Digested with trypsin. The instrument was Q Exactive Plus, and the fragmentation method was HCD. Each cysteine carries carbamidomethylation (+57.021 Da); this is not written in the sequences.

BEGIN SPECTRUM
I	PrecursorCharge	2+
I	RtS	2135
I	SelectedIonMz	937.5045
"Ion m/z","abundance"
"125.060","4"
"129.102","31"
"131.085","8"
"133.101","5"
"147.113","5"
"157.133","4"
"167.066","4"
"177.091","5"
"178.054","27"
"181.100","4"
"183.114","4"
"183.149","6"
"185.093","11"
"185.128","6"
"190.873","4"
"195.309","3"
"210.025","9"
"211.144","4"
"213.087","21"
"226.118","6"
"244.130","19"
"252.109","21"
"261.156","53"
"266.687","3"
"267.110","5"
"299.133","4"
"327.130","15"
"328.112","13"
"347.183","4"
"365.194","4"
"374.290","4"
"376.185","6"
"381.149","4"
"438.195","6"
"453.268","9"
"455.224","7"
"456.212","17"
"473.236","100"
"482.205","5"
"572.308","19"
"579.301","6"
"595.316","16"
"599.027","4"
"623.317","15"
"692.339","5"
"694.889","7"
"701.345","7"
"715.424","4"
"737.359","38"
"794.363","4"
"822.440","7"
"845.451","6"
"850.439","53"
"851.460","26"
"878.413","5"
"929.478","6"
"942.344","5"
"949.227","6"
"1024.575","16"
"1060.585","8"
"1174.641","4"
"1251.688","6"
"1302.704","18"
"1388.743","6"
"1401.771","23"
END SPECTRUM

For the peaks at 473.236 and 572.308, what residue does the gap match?
The distance between the peaks is 99.072, which fits the residue mass of valine (V), 99.068.

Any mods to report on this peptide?
No reportable modification.

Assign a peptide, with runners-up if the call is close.
ALATEHNIPLIEVPDNK
Confidence: 99%
Close rivals: none

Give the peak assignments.
147.11 [y1], 261.16 [y2], 376.19 [y3], 473.24 [y4], 572.31 [y5], 701.35 [y6], 1024.58 [y9], 1251.69 [y11], 1388.74 [y12], 694.89 [y12++], 845.45 [y15++], 185.13 [b2], 623.32 [b6], 737.36 [b7], 850.44 [b8], 1060.59 [b10], 1302.70 [b12], 1401.77 [b13], 129.10 [y1-H2O], 244.13 [y2-NH3], 455.22 [y4-H2O], 456.21 [y4-NH3], 929.48 [b9-H2O], 157.13 [a2], 595.32 [a6], 183.15 [IP-CO internal], 185.09 [PD-CO internal], 211.14 [IP internal], 213.09 [PD internal], 252.11 [HN internal], 267.11 [EH internal], 327.13 [PDN internal], 365.19 [HNI internal], 453.27 [PLIE internal]

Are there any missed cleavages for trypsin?
None were missed.